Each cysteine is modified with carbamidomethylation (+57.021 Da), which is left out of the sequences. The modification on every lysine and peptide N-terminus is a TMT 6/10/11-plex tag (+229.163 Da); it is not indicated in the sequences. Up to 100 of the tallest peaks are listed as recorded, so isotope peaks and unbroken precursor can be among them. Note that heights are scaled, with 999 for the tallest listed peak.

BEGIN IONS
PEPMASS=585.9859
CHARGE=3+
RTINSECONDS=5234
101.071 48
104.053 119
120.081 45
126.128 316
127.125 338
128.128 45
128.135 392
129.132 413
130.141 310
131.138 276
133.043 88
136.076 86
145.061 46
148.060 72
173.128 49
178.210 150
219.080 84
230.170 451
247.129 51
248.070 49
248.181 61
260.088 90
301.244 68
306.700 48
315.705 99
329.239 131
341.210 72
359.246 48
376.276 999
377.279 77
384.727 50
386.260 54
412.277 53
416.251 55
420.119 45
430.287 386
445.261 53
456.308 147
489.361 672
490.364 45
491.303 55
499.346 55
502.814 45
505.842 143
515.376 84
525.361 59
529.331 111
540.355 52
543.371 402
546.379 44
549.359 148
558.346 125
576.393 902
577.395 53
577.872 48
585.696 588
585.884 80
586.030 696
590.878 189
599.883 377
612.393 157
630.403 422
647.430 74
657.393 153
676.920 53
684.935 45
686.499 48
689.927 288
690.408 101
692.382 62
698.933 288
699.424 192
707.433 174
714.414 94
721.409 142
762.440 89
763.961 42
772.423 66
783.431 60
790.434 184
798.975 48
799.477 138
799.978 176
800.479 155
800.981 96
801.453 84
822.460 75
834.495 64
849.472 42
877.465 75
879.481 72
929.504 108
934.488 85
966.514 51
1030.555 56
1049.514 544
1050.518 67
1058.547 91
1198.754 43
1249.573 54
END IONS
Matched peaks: 376.276 -> y1; 489.361 -> y2; 576.393 -> y3; 707.433 -> y4; 822.460 -> y5; 879.481 -> y6; 966.514 -> y7; 329.239 -> b1; 430.287 -> b2; 543.371 -> b3; 630.403 -> b4; 790.434 -> b5; 877.465 -> b6; 934.488 -> b7; 1049.514 -> b8; 359.246 -> y1-NH3; 690.408 -> y4-NH3; 412.277 -> b2-H2O; 525.361 -> b3-H2O; 612.393 -> b4-H2O; 772.423 -> b5-H2O; 1249.573 -> b10-H2O; 301.244 -> a1; 515.376 -> a3; 762.440 -> a5; 849.472 -> a6; 145.061 -> SG internal; 219.080 -> MS internal; 248.070 -> SC internal; 260.088 -> SGD internal; 420.119 -> CSGD internal; 104.053 -> imm M; 133.043 -> imm C(cam); 230.170 -> cleaved tag; 126.128 -> tag reporter; 127.125 -> tag reporter; 128.128 -> tag reporter; 128.135 -> tag reporter; 129.132 -> tag reporter; 130.141 -> tag reporter; 131.138 -> tag reporter; 377.279 -> y1+i; 490.364 -> y2+i; 577.395 -> y3+i; 1050.518 -> b8+i
First choice: VTISCSGDMSLK
Posterior probability: 99%
Monoisotopic mass: 1754.9312 Da
Mass error: +2.6 ppm
Protein's organism: Felis catus
Measured neutral mass: 1754.936 Da
Residues the ladder does not order: none

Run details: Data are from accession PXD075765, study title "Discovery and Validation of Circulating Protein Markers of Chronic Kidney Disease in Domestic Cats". The sample was sourced from Felis catus. The study sought serum protein biomarkers for early detection of chronic kidney disease in domestic cats. Serum from cats with chronic kidney disease and healthy control cats was profiled by shotgun proteomics in two independent cohorts. For digestion, trypsin was used. Mass spectrometer used: Orbitrap Fusion Lumos.